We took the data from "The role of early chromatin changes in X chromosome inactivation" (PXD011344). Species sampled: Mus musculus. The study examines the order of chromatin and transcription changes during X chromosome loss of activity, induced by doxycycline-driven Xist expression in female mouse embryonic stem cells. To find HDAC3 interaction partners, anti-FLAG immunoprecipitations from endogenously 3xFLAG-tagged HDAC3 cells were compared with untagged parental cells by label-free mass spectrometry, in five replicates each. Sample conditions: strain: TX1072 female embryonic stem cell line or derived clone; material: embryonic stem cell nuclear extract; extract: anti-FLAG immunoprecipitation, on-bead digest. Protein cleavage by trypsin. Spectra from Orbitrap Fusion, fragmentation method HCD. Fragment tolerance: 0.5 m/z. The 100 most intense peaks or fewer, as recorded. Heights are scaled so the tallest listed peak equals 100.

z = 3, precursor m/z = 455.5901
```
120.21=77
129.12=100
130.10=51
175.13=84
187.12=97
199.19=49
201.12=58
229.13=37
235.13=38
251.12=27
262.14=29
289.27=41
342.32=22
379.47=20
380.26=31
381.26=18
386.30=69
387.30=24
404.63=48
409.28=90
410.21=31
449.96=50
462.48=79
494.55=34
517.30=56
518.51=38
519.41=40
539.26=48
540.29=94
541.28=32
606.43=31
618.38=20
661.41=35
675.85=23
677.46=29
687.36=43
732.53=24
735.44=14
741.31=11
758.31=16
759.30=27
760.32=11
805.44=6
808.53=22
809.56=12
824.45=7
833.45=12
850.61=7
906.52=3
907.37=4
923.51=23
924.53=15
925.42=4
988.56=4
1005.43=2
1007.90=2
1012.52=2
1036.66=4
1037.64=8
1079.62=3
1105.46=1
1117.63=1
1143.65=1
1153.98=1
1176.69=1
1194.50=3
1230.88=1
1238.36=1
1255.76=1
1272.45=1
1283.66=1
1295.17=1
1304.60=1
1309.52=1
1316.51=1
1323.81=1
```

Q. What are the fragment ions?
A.
* 120.21 = imm F
* 129.12 = y1-H2O
* 289.27 = y3
* 386.30 = y4
* 387.30 = y4 isotope
* 404.63 = y7²⁺
* 449.96 = prec-H2O³⁺
* 462.48 = y8²⁺
* 539.26 = b9²⁺ or b5-H2O
* 661.41 = y6
* 808.53 = y7
* 809.56 = y7 isotope
* 833.45 = b7-H2O
* 906.52 = y8-NH3
* 923.51 = y8
* 924.53 = y8 isotope
* 1036.66 = y9

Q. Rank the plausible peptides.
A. QSIIDFFKPAAK
Probability: 99%

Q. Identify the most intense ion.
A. The peak at m/z 129.12 belongs to y1-H2O, i.e. the last residue (K), charge 1+ after loss of water.

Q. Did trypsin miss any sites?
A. There are none.

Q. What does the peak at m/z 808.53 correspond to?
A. The peak at m/z 808.53 comes from y7, that is, the last 7 residues (FFKPAAK), charge 1+.